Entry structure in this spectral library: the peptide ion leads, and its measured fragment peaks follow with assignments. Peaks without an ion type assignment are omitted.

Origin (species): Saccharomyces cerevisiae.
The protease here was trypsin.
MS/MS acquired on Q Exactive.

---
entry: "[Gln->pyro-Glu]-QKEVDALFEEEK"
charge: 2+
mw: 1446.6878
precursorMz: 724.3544
mass_to_charge: [240.134, 129.102, 980.459, 369.176, 258.144, 865.425, 681.308, 351.166, 794.397, 120.081, 468.243, 440.251, 147.112, 1079.520, 534.241, 222.123, 130.086, 102.055, 276.155, 1208.561, 387.187, 583.266]
h: [10000, 7827, 6567, 4990, 4651, 4365, 3459, 3159, 2837, 2815, 2703, 2561, 2515, 2476, 2295, 2144, 2012, 1884, 1582, 1532, 1383, 1368]
assignment: ["b2", "y1-H2O", "y8", "b3", "y2-H2O", "y7", "y5", "b3-H2O", "y6", "imm(F)", "b4", "a4", "y1", "y9", "y4", "b2-H2O", "y1-NH3", "imm(E)", "y2", "y10", "y3-H2O", "b5"]
Probability correct: 0.99

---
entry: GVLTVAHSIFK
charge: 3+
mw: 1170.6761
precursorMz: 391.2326
mass_to_charge: [129.102, 86.097, 702.390, 173.128, 147.112, 130.086, 84.081, 187.144, 120.081, 157.096, 801.456, 494.295, 197.128, 215.137, 631.356, 110.071, 294.180, 201.123, 225.097]
h: [10000, 7057, 1838, 1743, 1711, 1452, 1361, 1298, 1255, 1243, 1045, 1003, 825, 769, 705, 679, 429, 400, 331]
assignment: ["a2", "imm(L/I)", "y6", "internal TV-CO", "y1", "y1-NH3", "imm(K-NH3)", "internal LT-CO", "imm(F)", "b2", "y7", "y4", "internal LT-H2O", "internal LT", "y5", "imm(H)", "y2", "internal TV", "internal HS"]
Probability correct: 0.99

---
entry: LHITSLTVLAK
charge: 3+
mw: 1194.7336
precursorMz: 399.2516
mass_to_charge: [86.097, 251.149, 84.081, 147.112, 531.349, 129.102, 331.232, 218.148, 430.300, 364.232, 534.303, 201.123, 110.071, 223.153, 314.204, 552.308, 130.086]
h: [10000, 2966, 2639, 2622, 2603, 2439, 2211, 2124, 1639, 1581, 1510, 1473, 754, 584, 479, 451, 446]
assignment: ["imm(L/I)", "b2", "imm(K-NH3)", "y1", "y5", "y1-H2O", "y3", "y2", "y4", "b3", "b5-H2O", "y2-NH3", "imm(H)", "a2", "y3-NH3", "b5", "y1-NH3"]
Probability correct: 0.99

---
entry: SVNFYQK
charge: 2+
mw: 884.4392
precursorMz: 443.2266
mass_to_charge: [159.112, 72.081, 84.081, 129.102, 136.075, 147.112, 84.045, 187.107, 699.343, 87.056, 101.071, 258.144, 438.233, 130.086, 262.118, 120.081, 275.171, 234.123, 585.304, 257.160, 425.182, 292.129]
h: [10000, 4026, 3193, 3193, 2324, 1791, 1672, 1488, 1417, 1210, 1064, 1052, 962, 872, 859, 843, 757, 687, 634, 622, 594, 450]
assignment: ["a2", "imm(V)", "imm(K-NH3)", "y1-H2O", "imm(Y)", "y1", "imm(Q-NH3)", "b2", "y5", "imm(N)", "imm(Q)", "y2-NH3", "y3", "y1-NH3", "internal NF", "imm(F)", "y2", "internal NF-CO", "y4", "y2-H2O", "internal NFY", "internal YQ"]
Probability correct: 0.99

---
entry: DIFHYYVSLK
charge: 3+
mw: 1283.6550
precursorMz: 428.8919
mass_to_charge: [201.122, 147.112, 772.425, 110.071, 136.075, 120.081, 129.102, 347.228, 130.086, 446.295, 260.195, 455.241, 448.197, 513.240, 609.358, 229.117]
h: [10000, 3117, 2467, 2257, 2212, 1953, 1825, 1576, 1464, 1384, 744, 726, 571, 558, 460, 425]
assignment: ["a2", "y1", "y6", "imm(H)", "imm(Y)", "imm(F)", "y1-H2O", "y3", "y1-NH3", "y4", "y2", "y7++", "internal FHY", "b4", "y5", "b2"]
Probability correct: 0.99

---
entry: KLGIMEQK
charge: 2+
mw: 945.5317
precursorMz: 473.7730
mass_to_charge: [84.081, 129.102, 86.097, 130.086, 705.357, 147.113, 818.442, 258.144, 84.045, 275.171, 535.254, 101.071, 257.160]
h: [10000, 9546, 5854, 4758, 3066, 1965, 1808, 1641, 1121, 1100, 1025, 926, 767]
assignment: ["imm(K-NH3)", "y1-H2O", "imm(L/I)", "y1-NH3", "y6", "y1", "y7", "y2-NH3", "imm(E-H2O)", "y2", "y4", "imm(Q)", "y2-H2O"]
Probability correct: 0.99